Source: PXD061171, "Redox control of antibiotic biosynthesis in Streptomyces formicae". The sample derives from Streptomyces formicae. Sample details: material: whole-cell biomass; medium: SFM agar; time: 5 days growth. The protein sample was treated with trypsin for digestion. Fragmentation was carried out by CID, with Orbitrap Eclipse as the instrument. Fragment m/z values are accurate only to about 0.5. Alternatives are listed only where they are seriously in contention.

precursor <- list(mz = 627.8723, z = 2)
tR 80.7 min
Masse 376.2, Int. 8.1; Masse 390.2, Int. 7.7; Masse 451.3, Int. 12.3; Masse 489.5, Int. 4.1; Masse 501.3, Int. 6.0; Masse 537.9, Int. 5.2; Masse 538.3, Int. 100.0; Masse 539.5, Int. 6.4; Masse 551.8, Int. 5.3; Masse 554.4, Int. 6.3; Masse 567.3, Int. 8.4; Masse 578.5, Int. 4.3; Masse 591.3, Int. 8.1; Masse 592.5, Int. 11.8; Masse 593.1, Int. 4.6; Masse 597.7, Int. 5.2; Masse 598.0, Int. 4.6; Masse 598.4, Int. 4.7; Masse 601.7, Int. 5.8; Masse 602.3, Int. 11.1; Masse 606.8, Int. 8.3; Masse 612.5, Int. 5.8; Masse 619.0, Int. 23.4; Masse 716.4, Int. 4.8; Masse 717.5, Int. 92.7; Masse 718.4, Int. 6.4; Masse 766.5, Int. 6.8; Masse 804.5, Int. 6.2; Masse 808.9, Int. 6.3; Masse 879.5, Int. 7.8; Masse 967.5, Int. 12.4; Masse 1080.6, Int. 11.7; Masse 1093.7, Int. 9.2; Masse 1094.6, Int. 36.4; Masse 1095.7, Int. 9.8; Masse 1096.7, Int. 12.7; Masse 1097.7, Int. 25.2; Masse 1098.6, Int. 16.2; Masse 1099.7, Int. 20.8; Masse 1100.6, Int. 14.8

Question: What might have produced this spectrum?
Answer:
1. (+304.21)-ALLDSYLR - high

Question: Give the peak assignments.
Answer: y(3) (451.3) | y(4) (538.3) | y(6) (766.5) | y(7) (879.5) | b(1) (376.2) | b(2) (489.5) | b(3) (602.3) | b(4) (717.5) | b(5) (804.5) | b(6) (967.5) | b(7) (1080.6) | precursor-18^2+ (619.0) | y(4) M+1 (539.5) | b(4) M+1 (718.4)

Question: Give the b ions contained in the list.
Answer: b1, b2, b3, b4, b5, b6 and b7.

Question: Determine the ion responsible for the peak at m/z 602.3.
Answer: The ion b(3) accounts for m/z 602.3: the first 3 residues (ALL), charge 1+.

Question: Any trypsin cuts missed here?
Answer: No, none.

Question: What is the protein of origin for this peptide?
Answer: UL36 very large tegument protein (KY5_6700, A0A291QJH9), residues 454 to 461.